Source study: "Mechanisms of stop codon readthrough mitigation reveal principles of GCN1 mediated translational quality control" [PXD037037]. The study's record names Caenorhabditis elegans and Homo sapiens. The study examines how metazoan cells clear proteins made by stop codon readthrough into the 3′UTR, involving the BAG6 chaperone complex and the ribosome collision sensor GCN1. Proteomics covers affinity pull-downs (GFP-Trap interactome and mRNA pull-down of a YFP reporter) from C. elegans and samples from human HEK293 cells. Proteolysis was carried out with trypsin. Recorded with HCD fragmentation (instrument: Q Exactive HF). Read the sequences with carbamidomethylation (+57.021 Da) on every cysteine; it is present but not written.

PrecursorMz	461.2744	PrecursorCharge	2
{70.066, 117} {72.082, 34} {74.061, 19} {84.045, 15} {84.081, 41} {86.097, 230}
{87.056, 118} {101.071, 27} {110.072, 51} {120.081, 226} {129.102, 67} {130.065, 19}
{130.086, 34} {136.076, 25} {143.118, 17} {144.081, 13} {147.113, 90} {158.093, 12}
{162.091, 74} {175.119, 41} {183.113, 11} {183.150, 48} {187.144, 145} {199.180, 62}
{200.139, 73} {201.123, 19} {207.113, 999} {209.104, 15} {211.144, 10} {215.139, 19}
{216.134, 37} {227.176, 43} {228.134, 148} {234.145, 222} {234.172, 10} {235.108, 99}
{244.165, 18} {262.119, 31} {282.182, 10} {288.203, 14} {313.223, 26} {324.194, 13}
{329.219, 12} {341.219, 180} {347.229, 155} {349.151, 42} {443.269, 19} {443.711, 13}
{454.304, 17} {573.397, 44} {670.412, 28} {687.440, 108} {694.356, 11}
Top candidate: SFNLIISK, secure
Modified residues: none | Elemental formula: C43H72N10O12 | Matched intensity: 79% | Backbone bonds with an ion: 5 of 7 | Protein match: carnitine O-palmitoyltransferase (cpt-1, Q9U2F2) | Organism: Caenorhabditis elegans | Order taken from the database: S1-F2
Annotated peaks: 147.113 (y1) | 234.145 (y2) | 347.229 (y3) | 573.397 (y5) | 687.440 (y6) | 235.108 (b2) | 349.151 (b3) | 129.102 (y1-H2O) | 130.086 (y1-NH3) | 216.134 (y2-H2O) | 329.219 (y3-H2O) | 670.412 (y6-NH3) | 207.113 (a2) | 183.113 (internal IS-H2O) | 199.180 (internal LI-CO) | 200.139 (internal NL-CO) | 201.123 (internal IS) | 227.176 (internal LI) | 228.134 (internal NL) | 262.119 (internal FN) | 341.219 (internal NLI) | 454.304 (internal NLII) | 84.081 (imm. K-NH3) | 86.097 (imm. L/I) | 87.056 (imm. N) | 120.081 (imm. F)